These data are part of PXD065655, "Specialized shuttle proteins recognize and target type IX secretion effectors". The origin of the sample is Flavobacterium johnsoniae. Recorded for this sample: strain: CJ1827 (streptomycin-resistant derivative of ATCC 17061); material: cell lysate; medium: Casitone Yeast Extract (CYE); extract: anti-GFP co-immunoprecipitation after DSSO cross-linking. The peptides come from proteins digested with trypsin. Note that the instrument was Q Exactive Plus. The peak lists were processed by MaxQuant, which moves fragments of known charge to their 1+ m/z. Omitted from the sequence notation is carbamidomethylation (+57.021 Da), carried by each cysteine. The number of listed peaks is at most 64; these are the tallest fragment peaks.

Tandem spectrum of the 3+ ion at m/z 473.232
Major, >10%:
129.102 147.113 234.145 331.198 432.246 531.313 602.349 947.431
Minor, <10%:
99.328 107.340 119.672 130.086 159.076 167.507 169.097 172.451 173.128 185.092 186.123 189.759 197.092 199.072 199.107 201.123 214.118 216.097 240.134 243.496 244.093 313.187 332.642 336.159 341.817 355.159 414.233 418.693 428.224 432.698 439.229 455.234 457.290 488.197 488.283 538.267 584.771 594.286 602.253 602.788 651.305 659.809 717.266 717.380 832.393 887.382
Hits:
  VNEKDDN(+0.98)AVTPSK (99%)
Calculated mass: 1416.6733 Da; Matched intensity: 76%; Bonds covered: 11 of 12; Protein: Outer membrane lipoprotein-sorting protein (SAMN05444388_106153, A0A1M5Q2X5); Location: 119-131; Protein's organism: Flavobacterium johnsoniae; Order not fixed by the main ion series: none
Fragment matches: 129.10 y1-H2O+, 130.09 y1-NH3+, 147.11 y1+, 173.13 int. VT-CO, 185.09 int. PS, 186.12 a2+, 197.09 b2-NH3+, 199.11 int. TP, 201.12 int. VT, 214.12 b2+, 216.10 int. NE-CO, 234.15 y2+, 244.09 int. NE, 313.19 y3-H2O+, 331.20 y3+, 414.23 y4-H2O+, 432.25 y4+, 488.20 int. EKDD, 531.31 y5+, 538.27 y10++, 602.35 y6+, 602.79 y11++, 659.81 y12++, 717.38 y7+, 887.38 b8+, 947.43 y9+